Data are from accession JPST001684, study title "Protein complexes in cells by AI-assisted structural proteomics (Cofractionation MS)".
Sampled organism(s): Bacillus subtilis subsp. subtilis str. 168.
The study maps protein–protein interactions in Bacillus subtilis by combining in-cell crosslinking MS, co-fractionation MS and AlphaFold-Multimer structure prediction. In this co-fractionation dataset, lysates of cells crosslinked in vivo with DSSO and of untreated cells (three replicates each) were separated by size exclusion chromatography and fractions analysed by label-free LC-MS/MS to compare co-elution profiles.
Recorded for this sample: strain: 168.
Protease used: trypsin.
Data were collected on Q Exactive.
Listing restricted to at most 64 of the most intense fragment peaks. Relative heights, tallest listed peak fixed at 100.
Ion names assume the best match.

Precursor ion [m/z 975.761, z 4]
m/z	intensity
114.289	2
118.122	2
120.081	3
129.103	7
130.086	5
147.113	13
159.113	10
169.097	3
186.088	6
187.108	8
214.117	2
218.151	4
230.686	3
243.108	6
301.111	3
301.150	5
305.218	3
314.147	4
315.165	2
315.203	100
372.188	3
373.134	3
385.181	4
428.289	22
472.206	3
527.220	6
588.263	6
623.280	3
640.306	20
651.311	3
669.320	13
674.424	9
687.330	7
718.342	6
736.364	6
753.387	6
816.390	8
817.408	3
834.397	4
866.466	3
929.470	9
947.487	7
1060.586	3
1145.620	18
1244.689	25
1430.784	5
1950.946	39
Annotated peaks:
120.081	F immonium
129.103	y1-H2O+
130.086	y1-NH3+
147.113	y1+
159.113	a2+
169.097	b2-H2O+
186.088	int. NA
187.108	b2+
214.117	int. VN
218.151	y2+
243.108	int. NQ
301.150	b3+
314.147	int. ANQ
315.165	int. SNI
315.203	y3+
372.188	b4+
373.134	int. DEQ
385.181	int. AANQ
428.289	y4+
472.206	int. VDEQ
527.220	int. PNNSN
588.263	b6+
640.306	int. PNNSNI
669.320	b7-H2O+
674.424	y6+
687.330	b7+
816.390	b8-H2O+
834.397	b8+
929.470	b9-H2O+
947.487	b9+
1145.620	y10+
1244.689	y11+
1430.784	y13+
Rank 1: SVNADTVFILPNNSNIIMAANQAASVVDEQVFVIPAK
Reliability: 90%
Mods: none | Elemental formula: C173H279N45O55S | Calculated mass: 3899.0139 Da | Intensity explained: 80% | Species: Bacillus subtilis | Measured neutral mass: 3899.015 Da